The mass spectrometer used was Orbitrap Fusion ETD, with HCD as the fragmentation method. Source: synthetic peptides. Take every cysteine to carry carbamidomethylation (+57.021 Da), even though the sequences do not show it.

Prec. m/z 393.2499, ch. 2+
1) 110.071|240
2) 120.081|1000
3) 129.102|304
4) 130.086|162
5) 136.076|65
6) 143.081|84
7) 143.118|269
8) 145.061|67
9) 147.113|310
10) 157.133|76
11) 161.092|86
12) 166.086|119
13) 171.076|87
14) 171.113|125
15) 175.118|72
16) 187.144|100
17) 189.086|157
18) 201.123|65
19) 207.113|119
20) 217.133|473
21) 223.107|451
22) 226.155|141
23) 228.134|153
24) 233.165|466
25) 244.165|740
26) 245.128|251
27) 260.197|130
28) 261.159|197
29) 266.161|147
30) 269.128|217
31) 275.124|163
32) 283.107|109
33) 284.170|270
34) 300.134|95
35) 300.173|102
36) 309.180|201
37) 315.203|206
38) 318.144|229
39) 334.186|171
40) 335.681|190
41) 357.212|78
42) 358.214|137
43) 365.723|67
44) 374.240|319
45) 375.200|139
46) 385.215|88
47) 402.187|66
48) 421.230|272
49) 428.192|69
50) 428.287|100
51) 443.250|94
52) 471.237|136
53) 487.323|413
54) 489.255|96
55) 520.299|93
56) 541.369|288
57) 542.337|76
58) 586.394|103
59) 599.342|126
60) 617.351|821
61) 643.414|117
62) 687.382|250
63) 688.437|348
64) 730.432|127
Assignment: PFLLAPK
Certainty: 99%
PTMs: none
Formula: C40H64N8O8
Theoretical neutral mass: 784.4847 Da
Precursor mass error: +0.7 ppm
Backbone bonds with an ion: 6 of 6
Measured neutral mass: 784.485 Da
Order not shown by the fragments: none
Fragment ions:
- imm(F), 120.081
- y2, 244.165
- a2, 217.133
- y6, 688.437
- internal FLL, 374.240
- y1, 147.113
- y1-H2O, 129.102
- y5, 541.369
- b2, 245.128
- y3, 315.203
- y1-NH3, 130.086
- y2-H2O, 226.155
- b3, 358.214
- y4, 428.287
- b5, 542.337